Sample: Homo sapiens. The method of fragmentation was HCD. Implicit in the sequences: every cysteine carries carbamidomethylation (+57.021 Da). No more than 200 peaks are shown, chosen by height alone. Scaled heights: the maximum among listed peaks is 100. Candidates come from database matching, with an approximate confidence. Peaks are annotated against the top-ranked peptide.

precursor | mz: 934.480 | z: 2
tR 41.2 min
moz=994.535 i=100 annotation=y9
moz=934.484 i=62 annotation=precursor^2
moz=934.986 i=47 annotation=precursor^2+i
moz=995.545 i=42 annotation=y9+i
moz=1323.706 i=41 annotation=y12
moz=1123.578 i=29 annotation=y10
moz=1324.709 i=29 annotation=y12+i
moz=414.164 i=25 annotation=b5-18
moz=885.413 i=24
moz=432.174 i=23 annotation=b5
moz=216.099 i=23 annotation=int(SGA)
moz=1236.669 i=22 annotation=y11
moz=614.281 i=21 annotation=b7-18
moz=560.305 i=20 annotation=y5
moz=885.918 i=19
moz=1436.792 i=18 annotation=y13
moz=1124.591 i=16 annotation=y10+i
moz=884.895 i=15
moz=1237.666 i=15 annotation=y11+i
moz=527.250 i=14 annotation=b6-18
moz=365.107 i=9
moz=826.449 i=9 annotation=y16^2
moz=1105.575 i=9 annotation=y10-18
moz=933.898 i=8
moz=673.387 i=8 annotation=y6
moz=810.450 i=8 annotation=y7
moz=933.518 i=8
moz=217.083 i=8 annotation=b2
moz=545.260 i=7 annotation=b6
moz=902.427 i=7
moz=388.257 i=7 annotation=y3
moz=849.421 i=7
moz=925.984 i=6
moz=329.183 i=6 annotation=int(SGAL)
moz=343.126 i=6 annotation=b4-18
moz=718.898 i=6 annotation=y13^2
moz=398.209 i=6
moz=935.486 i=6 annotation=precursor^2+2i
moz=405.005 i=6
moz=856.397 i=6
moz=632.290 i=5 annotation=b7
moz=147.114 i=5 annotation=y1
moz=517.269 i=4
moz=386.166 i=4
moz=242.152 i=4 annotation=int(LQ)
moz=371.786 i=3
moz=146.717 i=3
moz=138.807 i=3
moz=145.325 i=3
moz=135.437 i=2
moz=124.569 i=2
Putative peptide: SESGALSLEPSHIGDLQK [99%]
Bond coverage: 11 of 17
Residues the ladder does not order: S1-E2, S3-A5, P10-S11, G14-D15, L16-Q17